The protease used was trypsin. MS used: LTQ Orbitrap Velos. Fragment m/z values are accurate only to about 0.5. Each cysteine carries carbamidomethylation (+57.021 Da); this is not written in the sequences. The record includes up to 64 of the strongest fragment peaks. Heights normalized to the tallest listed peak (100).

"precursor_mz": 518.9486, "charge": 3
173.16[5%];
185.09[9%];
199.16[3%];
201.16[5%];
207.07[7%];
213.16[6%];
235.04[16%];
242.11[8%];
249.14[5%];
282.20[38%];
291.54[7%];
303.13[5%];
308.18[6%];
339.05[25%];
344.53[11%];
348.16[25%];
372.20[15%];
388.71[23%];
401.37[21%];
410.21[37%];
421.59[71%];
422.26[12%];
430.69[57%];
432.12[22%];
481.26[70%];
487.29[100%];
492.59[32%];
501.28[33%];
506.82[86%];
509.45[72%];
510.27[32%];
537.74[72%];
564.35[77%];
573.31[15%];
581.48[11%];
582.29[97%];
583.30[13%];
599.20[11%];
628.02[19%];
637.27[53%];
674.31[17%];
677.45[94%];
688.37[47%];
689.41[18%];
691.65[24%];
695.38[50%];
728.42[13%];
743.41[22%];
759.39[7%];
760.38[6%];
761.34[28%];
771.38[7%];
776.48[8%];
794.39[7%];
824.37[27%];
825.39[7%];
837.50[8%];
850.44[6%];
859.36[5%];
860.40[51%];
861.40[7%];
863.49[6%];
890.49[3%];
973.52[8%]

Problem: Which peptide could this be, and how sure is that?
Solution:
#1 R[+10.0083]CLYASVLTAQPR[+10.0083] (prob. 0.99)

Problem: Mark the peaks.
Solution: 185.09 [y1]; 282.20 [y2]; 291.54 [y5(2+)]; 348.16 [y6(2+)]; 372.20 [b6-18(2+)]; 388.71 [y7-18(2+)]; 410.21 [y3]; 430.69 [b7(2+)]; 481.26 [y4]; 487.29 [b8(2+)]; 537.74 [b9(2+)]; 573.31 [b10(2+)]; 582.29 [y5]; 583.30 [y5 M+1]; 637.27 [b11(2+)]; 674.31 [b5]; 695.38 [y6]; 761.34 [b6]; 776.48 [y7-18]; 794.39 [y7]; 860.40 [b7]; 861.40 [b7 M+1]; 863.49 [y8-18]; 973.52 [b8]

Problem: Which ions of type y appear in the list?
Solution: y1, y2, y3, y4, y5, y6 and y7.

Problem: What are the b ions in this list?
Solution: b5, b6, b7, b8, b9, b10 and b11.

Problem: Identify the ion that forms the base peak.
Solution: That's b8(2+) at m/z 487.29, in other words the first 8 residues (RCLYASVL), charge 2+.